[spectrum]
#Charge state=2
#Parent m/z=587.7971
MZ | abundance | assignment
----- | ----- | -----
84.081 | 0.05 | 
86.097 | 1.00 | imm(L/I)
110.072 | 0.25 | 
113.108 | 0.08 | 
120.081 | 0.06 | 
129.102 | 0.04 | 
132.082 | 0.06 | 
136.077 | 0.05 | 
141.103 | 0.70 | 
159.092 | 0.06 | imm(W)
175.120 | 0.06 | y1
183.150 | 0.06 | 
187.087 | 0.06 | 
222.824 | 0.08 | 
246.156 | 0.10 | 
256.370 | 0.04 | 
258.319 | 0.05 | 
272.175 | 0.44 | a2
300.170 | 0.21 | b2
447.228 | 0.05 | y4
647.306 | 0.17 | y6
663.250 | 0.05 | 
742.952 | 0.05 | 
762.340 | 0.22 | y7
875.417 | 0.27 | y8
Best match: IWIDAEGNTR
Confidence: secure
Intensity explained: 58%
Cleavages seen: 5 of 9
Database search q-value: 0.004
Protein match: Glutamine synthetase (SMACR_09041, A0A8S8ZJC2)
Taxon: Sordaria macrospora
Observed mass: 1173.580 Da

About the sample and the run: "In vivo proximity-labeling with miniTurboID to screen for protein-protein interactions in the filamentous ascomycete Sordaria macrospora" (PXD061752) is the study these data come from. Species: Sordaria macrospora. The digesting enzyme was trypsin. These spectra were measured on Q Exactive HF. Note that fragments of known charge are reported as if singly charged.